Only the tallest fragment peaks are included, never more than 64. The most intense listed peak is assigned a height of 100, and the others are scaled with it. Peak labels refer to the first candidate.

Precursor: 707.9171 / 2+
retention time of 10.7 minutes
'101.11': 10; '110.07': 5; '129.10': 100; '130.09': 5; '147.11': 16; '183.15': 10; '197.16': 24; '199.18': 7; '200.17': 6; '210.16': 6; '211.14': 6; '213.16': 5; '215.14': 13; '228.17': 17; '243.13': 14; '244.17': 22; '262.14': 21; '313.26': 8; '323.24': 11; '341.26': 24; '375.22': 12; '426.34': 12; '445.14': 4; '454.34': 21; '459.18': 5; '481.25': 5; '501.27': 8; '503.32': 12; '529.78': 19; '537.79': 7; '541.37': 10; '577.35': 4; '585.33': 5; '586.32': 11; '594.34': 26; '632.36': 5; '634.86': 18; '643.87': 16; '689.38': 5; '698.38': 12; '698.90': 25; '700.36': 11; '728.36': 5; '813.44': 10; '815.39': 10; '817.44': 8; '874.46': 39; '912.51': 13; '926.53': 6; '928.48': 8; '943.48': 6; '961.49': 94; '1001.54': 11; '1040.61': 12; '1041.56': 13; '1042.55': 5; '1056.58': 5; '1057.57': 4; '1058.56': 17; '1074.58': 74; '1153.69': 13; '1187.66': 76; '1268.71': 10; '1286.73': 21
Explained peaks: 147.11 -> y1 +K, 262.14 -> y2 +D, 375.22 -> y3 +I, 503.32 -> y4 +K, 632.36 -> y5 +E, 817.44 -> y7 +GQ, 874.46 -> y8 +G, 961.49 -> y9 +S, 481.25 -> y9++, 1074.58 -> y10 +L, 537.79 -> y10++, 1187.66 -> y11 +I, 594.34 -> y11++, 1286.73 -> y12 +V, 643.87 -> y12++, 228.17 -> b2 +KV, 341.26 -> b3 +I, 454.34 -> b4 +L, 541.37 -> b5 +S, 912.51 -> b9, 1040.61 -> b10 +K, 1153.69 -> b11 +I, 577.35 -> b11++, 1268.71 -> b12 +D, 634.86 -> b12++, 129.10 -> y1-H2O, 130.09 -> y1-NH3, 943.48 -> y9-H2O, 1056.58 -> y10-H2O, 585.33 -> y11-H2O++, 210.16 -> b2-H2O, 211.14 -> b2-NH3, 323.24 -> b3-H2O, 101.11 -> a1, 200.17 -> a2, 313.26 -> a3, 426.34 -> a4, 213.16 -> int VI
Interpretation: KVILSGGQEKIDK
Probability correct: 0.99
Modifications: none
Formula: C62H111N17O20
Calculated monoisotopic mass: 1413.8191 Da
Precursor error: +0.4 ppm
Explained intensity: 73%
Species: Akkermansia muciniphila
Precursor neutral mass: 1413.820 Da

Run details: Sample from Akkermansia muciniphila ATCC BAA-835. Recorded for this sample: strain: MucT (ATCC BAA-835); material: cells; medium: basal medium; treatment: vehicle control; time: 21 h. The protein sample was treated with trypsin for digestion. Acquired on Orbitrap Exploris 480 with HCD.